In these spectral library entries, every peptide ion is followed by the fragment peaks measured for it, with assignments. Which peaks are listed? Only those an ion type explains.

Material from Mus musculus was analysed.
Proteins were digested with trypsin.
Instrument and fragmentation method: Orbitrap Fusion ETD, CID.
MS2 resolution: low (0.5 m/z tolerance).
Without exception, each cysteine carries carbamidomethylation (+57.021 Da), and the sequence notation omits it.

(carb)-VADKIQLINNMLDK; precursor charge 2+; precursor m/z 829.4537
552.44,10 (b5-H2O);
553.36,14 (b5-NH3);
570.43,18 (b5);
620.40,15 (y5);
665.58,62 (y11(2+));
734.42,72 (y6);
735.40,16 (y6 iso1);
758.45,39 (y13(2+));
793.46,22 (b7-H2O);
811.58,46 (b7);
847.58,63 (y7);
848.55,17 (y7 iso1);
924.58,19 (b8);
960.62,49 (y8);
961.60,16 (y8 iso1);
1038.65,14 (b9);
1071.60,25 (y9-NH3);
1072.57,13 (y9-NH3 iso1);
1088.63,100 (y9);
1089.57,36 (y9 iso1);
1201.68,68 (y10);
1202.67,23 (y10 iso1);
1511.81,21 (b13);
1512.76,10 (b13 iso1)
Assignment confidence: very likely, 85%